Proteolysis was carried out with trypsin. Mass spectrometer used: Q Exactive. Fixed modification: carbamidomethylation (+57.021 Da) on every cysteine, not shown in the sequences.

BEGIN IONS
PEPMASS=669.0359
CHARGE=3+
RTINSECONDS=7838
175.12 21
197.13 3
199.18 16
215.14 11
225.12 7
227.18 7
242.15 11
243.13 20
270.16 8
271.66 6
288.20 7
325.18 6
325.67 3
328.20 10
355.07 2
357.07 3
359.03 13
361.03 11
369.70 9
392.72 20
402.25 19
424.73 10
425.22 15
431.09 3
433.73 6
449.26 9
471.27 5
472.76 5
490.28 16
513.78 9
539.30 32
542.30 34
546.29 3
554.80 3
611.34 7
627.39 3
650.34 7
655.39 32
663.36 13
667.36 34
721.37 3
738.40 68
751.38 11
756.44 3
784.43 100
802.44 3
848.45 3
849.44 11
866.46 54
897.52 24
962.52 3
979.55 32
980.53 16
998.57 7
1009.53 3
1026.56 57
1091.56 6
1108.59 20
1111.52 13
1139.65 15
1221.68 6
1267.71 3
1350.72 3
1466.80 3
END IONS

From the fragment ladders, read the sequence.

Precursor m/z 669.0359, charge 3+, neutral mass 2004.086 Da.

The y series goes from the C-terminus, and its starting value is water plus a proton (19.018):
y1 175.12: +156.10 = R
y2 288.20: +113.08 = L/I
y3 402.25: +114.05 = N
y4 539.30: +137.05 = H
y5 667.36: +128.06 = Q
y6 738.40: +71.04 = A
y7 866.46: +128.06 = Q
y8 979.55: +113.09 = L/I
y9 1108.59: +129.04 = E
y10 1221.68: +113.09 = L/I
y11 1350.72: +129.04 = E
Interval from the last y ion to the full peptide (MH+): 654.37 = a stretch of undetermined residues

b fragments, read from the N-terminus, starting with one proton (1.007):
b? 471.27: +470.26 = a stretch of undetermined residues
b? 542.30: +71.03 = A
b? 655.39: +113.09 = L/I
b? 784.43: +129.04 = E
b? 897.52: +113.09 = L/I
b? 1026.56: +129.04 = E
b? 1139.65: +113.09 = L/I
b? 1267.71: +128.06 = Q
b? 1466.80: +199.09 = a gap consistent with A + Q

What the steps support is [gap 470.26]ALELELQAQHNLR; they leave the rest open. Each L may be isoleucine.

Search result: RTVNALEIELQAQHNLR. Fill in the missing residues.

470.26: RTVN, 470.260 by calculation
Its calculated mass is 2004.086 Da, and the precursor gives 2004.086.

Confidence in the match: secure
Peak labels: b7 at 784.43, y6 at 738.40, b9 at 1026.56, y7 at 866.46, y5 at 667.36, b5 at 542.30, b6 at 655.39, y4 at 539.30, y8 at 979.55, b8 at 897.52, y1 at 175.12, b7²⁺ at 392.72, y9 at 1108.59, internal LE at 243.13, y3 at 402.25, y8²⁺ at 490.28, y7-NH3²⁺ at 425.22, b10 at 1139.65, precursor-NH3³⁺ at 663.36, y7-NH3 at 849.44, internal LQ at 242.15, internal LE-CO at 215.14, b6²⁺ at 328.20, b8²⁺ at 449.26, b9²⁺ at 513.78, y6²⁺ at 369.70, y4²⁺ at 270.16, y10²⁺ at 611.34, internal LE-H2O at 225.12, a9 at 998.57, y2 at 288.20, y5-NH3 at 650.34, y7²⁺ at 433.73, b5²⁺ at 271.66, y10 at 1221.68, y9-NH3 at 1091.56, b4 at 471.27, b13 at 1466.80, y8-NH3 at 962.52, a6 at 627.39, y6-NH3 at 721.37, y5-NH3²⁺ at 325.67, b11 at 1267.71, b9-NH3 at 1009.53, b14²⁺ at 802.44, y11 at 1350.72, a7 at 756.44, y9²⁺ at 554.80